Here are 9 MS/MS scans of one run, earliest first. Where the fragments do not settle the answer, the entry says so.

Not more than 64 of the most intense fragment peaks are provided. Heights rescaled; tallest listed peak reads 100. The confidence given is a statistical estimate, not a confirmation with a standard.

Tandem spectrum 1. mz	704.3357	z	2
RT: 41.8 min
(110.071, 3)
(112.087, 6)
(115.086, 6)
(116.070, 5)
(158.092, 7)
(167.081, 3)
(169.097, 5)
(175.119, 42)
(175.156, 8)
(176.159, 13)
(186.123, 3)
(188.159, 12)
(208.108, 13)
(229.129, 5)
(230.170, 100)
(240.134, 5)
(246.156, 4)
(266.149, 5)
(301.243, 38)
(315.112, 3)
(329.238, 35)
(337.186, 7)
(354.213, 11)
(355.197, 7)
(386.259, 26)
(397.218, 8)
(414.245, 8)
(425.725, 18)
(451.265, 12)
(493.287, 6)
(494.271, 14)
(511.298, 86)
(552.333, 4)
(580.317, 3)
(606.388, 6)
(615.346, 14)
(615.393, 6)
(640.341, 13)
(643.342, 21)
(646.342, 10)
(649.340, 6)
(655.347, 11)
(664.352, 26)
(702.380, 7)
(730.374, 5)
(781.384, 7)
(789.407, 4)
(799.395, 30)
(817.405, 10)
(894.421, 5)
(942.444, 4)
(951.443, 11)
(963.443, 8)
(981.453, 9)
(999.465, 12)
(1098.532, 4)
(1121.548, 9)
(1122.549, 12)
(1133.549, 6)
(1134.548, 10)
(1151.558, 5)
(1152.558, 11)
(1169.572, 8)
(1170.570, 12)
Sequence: [+229.1629]-VGPC[+57.0215]SS[+79.9663]PPAAR
Chance of being right: 99%
Stretches of unproven order: P3-C4, P8-A9
Interpreted peaks:
ion	m/z
y1	175.119
y2	246.156
y4	414.245
y5	511.298
b1	329.238
b2	386.259
b4	643.342
b5	730.374
y1-NH3	158.092
y2-NH3	229.129
y4-NH3	397.218
y5-NH3	494.271
y6-H3PO4	580.317
y10-H3PO4	981.453
b6-H3PO4	799.395
a1	301.243
a4	615.346
a5	702.380
p-H3PO4²⁺	655.347
int PA	169.097
int PAA	240.134
int PPA	266.149
int GPC[+57.0215]	315.112
int PPAA	337.186
imm(R-NH3)	112.087
cleaved tag	230.170

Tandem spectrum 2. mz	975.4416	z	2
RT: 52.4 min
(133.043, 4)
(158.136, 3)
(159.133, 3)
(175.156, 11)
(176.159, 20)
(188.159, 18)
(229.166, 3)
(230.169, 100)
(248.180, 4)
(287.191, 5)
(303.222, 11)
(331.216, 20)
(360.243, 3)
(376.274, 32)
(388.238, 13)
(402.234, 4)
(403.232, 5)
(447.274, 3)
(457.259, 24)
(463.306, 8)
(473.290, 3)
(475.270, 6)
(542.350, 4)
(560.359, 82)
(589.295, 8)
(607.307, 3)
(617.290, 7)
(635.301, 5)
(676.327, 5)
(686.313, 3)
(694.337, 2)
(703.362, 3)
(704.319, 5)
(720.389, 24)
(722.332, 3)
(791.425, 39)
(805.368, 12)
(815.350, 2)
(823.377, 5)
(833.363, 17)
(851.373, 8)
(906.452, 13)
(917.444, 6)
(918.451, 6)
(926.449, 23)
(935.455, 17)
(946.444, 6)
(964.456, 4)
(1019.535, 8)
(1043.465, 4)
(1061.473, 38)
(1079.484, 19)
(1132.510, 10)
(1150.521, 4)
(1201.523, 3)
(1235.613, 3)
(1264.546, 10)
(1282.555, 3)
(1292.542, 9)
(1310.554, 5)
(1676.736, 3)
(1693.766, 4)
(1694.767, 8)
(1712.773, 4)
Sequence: [+229.1629]-TGSC[+57.0215]S[+79.9663]ELDAC[+57.0215]PSK[+229.1629]
Chance of being right: 95%
Stretches of unproven order: S5-E6
Interpreted peaks:
ion	m/z
y1	376.274
y2	463.306
y3	560.359
y4	720.389
y5	791.425
y6	906.452
y7	1019.535
b1	331.216
b2	388.238
b3	475.270
b4	635.301
y3-H2O	542.350
y4-NH3	703.362
b3-H2O	457.259
b4-H2O	617.290
b5-H3PO4	704.319
b6-H3PO4	833.363
b7-H3PO4	946.444
b8-H3PO4	1061.473
b9-H3PO4	1132.510
b10-H3PO4	1292.542
a1	303.222
a2	360.243
a3	447.274
a4	607.307
p-H3PO4²⁺	926.449
imm(C(cam))	133.043
cleaved tag	230.169

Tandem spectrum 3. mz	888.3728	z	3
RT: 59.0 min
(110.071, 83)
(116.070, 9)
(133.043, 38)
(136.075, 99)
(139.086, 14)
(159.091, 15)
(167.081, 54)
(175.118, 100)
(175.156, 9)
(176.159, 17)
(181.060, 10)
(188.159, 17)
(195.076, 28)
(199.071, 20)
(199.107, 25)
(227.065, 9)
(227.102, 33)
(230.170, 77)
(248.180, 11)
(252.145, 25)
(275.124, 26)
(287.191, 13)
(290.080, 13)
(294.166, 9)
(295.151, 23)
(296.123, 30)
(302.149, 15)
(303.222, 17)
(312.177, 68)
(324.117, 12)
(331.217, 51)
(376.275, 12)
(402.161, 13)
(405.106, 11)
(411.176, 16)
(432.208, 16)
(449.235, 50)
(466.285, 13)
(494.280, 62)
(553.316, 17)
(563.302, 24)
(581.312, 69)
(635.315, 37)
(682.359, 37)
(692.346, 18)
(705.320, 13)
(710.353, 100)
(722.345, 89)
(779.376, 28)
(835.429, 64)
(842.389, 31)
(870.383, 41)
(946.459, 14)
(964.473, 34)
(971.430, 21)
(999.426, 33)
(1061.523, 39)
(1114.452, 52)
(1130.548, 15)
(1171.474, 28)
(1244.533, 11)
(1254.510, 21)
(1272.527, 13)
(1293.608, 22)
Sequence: [+229.1629]-TYSEC[+57.0215]EDGTYS[+79.9663]PEISWHHR
Chance of being right: 99%
Stretches of unproven order: Y10-S11
Interpreted peaks:
ion	m/z
y1	175.118
y2	312.177
y3	449.235
y4	635.315
y5	722.345
y6	835.429
y7	964.473
y8	1061.523
b1	331.217
b2	494.280
b3	581.312
b4	710.353
b5	870.383
b6	999.426
b7	1114.452
b8	1171.474
b9	1272.527
y2-H2O	294.166
y2-NH3	295.151
y3-NH3	432.208
y5-NH3	705.320
y7-H2O	946.459
y9-H3PO4	1130.548
y10-H3PO4	1293.608
b3-H2O	563.302
b4-H2O	692.346
b9-H2O	1254.510
a1	303.222
a2	466.285
a3	553.316
a4	682.359
a5	842.389
a6	971.430
a9	1244.533
int PE-CO	199.107
int PE	227.102
int HH	275.124
int EC[+57.0215]	290.080
int C[+57.0215]ED	405.106
int SWH	411.176
imm(H)	110.071
imm(C(cam))	133.043
imm(Y)	136.075
imm(W)	159.091
cleaved tag	230.170

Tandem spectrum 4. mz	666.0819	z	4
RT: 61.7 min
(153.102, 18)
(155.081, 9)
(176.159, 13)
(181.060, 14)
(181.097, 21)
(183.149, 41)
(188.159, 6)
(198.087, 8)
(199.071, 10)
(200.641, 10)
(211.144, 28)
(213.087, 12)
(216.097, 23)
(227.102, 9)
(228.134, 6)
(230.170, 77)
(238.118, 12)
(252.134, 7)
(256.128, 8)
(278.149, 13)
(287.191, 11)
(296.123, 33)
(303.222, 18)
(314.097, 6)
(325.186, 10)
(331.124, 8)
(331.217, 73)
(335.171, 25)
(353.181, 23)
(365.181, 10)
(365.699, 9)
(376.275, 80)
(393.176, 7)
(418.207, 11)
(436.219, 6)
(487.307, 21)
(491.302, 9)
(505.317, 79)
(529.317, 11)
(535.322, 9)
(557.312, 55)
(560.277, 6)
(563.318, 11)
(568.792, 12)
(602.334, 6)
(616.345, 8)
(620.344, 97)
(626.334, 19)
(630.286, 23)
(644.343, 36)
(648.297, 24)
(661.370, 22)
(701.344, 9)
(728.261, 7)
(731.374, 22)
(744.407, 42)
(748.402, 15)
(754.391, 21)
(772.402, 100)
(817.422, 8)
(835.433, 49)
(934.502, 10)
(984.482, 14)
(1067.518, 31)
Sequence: [+229.1629]-TPESQPDT[+79.9663]PPGTPLVSQDEK[+229.1629]
Chance of being right: 75%
Alternative assignments: [+229.1629]-TPESQPDTPPGT[+79.9663]PLVSQDEK[+229.1629] (confidence 20%)
Interpreted peaks under the best match:
ion	m/z
y1	376.275
y2	505.317
y3	620.344
y4	748.402
y5	835.433
y6	934.502
b1	331.217
b3	557.312
b4	644.343
b5	772.402
b7	984.482
y2-H2O	487.307
y3-H2O	602.334
y4-NH3	731.374
y4-H2O²⁺	365.699
y5-H2O	817.422
b4-H2O	626.334
b5-H2O	754.391
b8-H3PO4	1067.518
a1	303.222
a3	529.317
a4	616.345
a5	744.407
int PG	155.081
int PL-CO	183.149
int SQ-H2O	198.087
int PL	211.144
int PD	213.087
int SQ	216.097
int PE	227.102
int PGT-H2O	238.118
int PPG	252.134
int PGT	256.128
int SQD	331.124
int PPGT	353.181
int PPGTPL	563.318
cleaved tag	230.170

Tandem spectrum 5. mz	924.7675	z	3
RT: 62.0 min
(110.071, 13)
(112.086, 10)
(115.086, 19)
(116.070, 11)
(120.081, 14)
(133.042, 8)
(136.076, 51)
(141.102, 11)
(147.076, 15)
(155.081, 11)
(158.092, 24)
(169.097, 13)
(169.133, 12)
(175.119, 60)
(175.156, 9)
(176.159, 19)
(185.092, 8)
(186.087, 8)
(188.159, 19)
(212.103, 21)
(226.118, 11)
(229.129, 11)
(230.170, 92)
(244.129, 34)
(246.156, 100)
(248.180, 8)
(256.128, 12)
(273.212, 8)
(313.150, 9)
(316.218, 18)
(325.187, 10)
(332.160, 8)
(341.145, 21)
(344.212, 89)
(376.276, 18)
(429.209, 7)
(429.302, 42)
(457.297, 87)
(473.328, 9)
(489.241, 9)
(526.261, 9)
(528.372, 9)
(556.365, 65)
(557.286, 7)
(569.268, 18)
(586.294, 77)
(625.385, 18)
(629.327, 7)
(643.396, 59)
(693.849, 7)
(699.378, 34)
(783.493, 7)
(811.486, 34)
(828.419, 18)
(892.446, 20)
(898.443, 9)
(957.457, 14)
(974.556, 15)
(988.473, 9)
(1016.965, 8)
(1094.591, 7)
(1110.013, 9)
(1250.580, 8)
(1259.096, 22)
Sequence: [+229.1629]-NLVSPAYC[+57.0215]TQES[+79.9663]REEIPGGEAR
Chance of being right: 70%
Alternative assignments: [+229.1629]-NLVSPAYC[+57.0215]T[+79.9663]QESREEIPGGEAR (confidence 30%)
Interpreted peaks under the best match:
ion	m/z
y1	175.119
y2	246.156
y5	489.241
y6	586.294
y7	699.378
y8	828.419
y9	957.457
y10²⁺	557.286
b1	344.212
b2	457.297
b3	556.365
b4	643.396
b6	811.486
b7	974.556
y1-NH3	158.092
y2-NH3	229.129
y6-NH3	569.268
b4-H2O	625.385
b15-H3PO4²⁺	988.473
a1	316.218
a2	429.302
a3	528.372
a6	783.493
int PA-CO	141.102
int PG	155.081
int PA	169.097
int SP	185.092
int PGG	212.103
int SPA	256.128
int IPGG	325.187
int PAY	332.160
int PGGE	341.145
imm(R-NH3)	112.086
imm(C(cam))	133.042
imm(Y)	136.076
cleaved tag	230.170

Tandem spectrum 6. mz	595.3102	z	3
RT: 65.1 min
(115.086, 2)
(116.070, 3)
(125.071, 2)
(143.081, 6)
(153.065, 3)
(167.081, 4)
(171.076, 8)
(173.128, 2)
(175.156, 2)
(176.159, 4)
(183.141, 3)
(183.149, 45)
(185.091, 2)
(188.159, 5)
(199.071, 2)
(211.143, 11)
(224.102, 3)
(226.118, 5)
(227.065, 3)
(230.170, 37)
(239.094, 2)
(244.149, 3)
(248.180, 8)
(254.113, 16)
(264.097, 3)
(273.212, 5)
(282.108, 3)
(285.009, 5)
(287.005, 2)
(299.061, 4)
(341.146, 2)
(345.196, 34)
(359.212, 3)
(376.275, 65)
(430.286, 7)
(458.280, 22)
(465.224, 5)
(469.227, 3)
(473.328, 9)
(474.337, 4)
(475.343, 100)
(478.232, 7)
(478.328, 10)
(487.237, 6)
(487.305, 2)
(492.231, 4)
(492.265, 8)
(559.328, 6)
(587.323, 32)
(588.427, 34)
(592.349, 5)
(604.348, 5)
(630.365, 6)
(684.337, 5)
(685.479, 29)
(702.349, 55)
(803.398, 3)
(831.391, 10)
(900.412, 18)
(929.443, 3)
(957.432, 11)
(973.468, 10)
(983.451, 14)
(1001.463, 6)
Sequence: [+229.1629]-DLEDES[+79.9663]TPIVK[+229.1629]
Chance of being right: 60%
Alternative assignments: [+229.1629]-DLEDEST[+79.9663]PIVK[+229.1629] (confidence 40%)
Interpreted peaks under the best match:
ion	m/z
y1	376.275
y2	475.343
y3	588.427
y4	685.479
b1	345.196
b2	458.280
b3	587.323
b4	702.349
b5	831.391
b4-H2O	684.337
b6-H3PO4	900.412
b7-H3PO4	1001.463
a2	430.286
a3	559.328
a5	803.398
int PI-CO	183.149
int PI	211.143
cleaved tag	230.170

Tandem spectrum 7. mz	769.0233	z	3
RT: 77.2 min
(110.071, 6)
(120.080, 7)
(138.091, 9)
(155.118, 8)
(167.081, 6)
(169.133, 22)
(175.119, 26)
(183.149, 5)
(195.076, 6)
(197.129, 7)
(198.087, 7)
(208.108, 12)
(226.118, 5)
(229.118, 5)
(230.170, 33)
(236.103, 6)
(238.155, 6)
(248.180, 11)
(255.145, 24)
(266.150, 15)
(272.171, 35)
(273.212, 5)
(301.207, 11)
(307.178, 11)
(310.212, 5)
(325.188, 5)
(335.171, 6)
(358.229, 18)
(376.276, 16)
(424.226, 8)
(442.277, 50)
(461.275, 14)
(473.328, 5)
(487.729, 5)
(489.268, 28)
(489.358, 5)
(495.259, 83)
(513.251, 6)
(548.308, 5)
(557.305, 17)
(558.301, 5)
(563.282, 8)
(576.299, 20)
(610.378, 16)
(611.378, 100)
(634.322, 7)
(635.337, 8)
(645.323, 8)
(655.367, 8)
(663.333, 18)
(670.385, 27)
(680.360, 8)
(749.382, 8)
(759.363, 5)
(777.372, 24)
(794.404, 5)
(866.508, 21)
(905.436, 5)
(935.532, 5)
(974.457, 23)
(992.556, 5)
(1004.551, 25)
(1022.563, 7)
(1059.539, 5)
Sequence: [+229.1629]-AGMSSNQS[+79.9663]ISS[+79.9663]PVLDAVPR
Chance of being right: 95%
Stretches of unproven order: S8-S11, P12-V13, A16-V17
Interpreted peaks:
ion	m/z
y1	175.119
y2	272.171
y4	442.277
y5	557.305
y6	670.385
y8	866.508
b1	301.207
b2	358.229
b3	489.268
b4	576.299
b5	663.333
b6	777.372
b7	905.436
y2-NH3	255.145
y9-H3PO4	935.532
y10-H3PO4	1022.563
b5-H2O	645.323
b6-H2O	759.363
b8-H3PO4	974.457
a1	273.212
a3	461.275
a4	548.308
a5	635.337
a6	749.382
int PV-CO	169.133
int PV	197.129
int LD	229.118
int PVL	310.212
cleaved tag	230.170

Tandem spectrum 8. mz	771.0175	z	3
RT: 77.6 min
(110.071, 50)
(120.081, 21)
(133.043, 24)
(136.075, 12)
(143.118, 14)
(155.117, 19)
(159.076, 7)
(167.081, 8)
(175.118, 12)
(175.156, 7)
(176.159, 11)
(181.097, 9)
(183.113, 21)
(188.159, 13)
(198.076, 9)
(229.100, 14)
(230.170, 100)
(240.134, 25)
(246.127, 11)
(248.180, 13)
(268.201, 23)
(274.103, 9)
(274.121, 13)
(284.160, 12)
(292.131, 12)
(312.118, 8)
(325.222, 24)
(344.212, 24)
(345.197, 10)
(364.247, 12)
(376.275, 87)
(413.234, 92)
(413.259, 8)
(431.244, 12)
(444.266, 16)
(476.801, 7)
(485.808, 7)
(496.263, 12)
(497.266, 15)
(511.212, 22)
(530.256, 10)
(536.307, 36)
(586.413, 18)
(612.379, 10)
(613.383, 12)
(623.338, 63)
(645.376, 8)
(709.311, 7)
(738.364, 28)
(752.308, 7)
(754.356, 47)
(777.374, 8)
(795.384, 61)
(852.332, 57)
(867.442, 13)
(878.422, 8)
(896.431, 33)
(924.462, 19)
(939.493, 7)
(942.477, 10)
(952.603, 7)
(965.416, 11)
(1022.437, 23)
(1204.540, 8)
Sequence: [+229.1629]-NS[+79.9663]PEDLGLS[+79.9663]LTGDSC[+57.0215]K[+229.1629]
Chance of being right: 98%
Stretches of unproven order: P3-D5, L8-L10
Interpreted peaks:
ion	m/z
y1	376.275
y2	536.307
y3	623.338
y4	738.364
y5	795.384
y6	896.431
b1	344.212
b2	511.212
b5	852.332
b6	965.416
b7	1022.437
y5-H2O	777.374
y6-H2O	878.422
b2-H3PO4	413.234
b5-H3PO4	754.356
b6-H3PO4	867.442
b7-H3PO4	924.462
b9-H3PO4	1204.540
int TG	159.076
int TGD	274.103
imm(C(cam))	133.043
cleaved tag	230.170

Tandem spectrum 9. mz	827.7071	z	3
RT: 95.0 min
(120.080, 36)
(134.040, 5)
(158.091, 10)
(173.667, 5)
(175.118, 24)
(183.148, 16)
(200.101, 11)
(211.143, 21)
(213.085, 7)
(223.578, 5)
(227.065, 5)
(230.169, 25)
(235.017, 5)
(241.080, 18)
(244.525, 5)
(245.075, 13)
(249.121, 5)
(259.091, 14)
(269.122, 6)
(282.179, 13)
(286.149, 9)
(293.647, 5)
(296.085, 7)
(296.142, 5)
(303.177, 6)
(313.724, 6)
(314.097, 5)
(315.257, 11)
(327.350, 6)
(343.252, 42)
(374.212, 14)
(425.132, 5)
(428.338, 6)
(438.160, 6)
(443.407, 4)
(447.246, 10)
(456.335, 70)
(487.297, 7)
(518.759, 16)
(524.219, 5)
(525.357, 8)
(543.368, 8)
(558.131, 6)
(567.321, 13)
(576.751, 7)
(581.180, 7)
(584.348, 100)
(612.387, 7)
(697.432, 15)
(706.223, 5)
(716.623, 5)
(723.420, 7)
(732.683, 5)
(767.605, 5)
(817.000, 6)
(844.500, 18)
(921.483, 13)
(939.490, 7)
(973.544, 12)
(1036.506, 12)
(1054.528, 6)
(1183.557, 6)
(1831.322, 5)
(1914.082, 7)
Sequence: [+229.1629]-LLSS[+79.9663]ES[+79.9663]EDEEEFIPLAQR
Chance of being right: 95%
Stretches of unproven order: S4-E10
Interpreted peaks:
ion	m/z
y1	175.118
y2	303.177
y3	374.212
y4	487.297
y5	584.348
y6	697.432
y7	844.500
y8	973.544
b1	343.252
b2	456.335
b3	543.368
y1-NH3	158.091
y2-NH3	286.149
y5-NH3	567.321
b3-H2O	525.357
b4-H3PO4	612.387
a1	315.257
a2	428.338
int IP-CO	183.148
int AQ	200.101
int IP	211.143
int ED-H2O	227.065
int EE-H2O	241.080
int ED	245.075
int EE	259.091
int PLA	282.179
imm(F)	120.080
cleaved tag	230.169

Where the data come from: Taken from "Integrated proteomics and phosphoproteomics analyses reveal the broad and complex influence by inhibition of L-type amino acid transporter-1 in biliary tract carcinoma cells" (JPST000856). Organism of origin: Homo sapiens. Sample conditions: strain: KKU-100; material: biliary tract cancer cells; extract: IMAC phosphopeptide enrichment. The peptides result from digestion with trypsin. The peptides were measured on Q Exactive.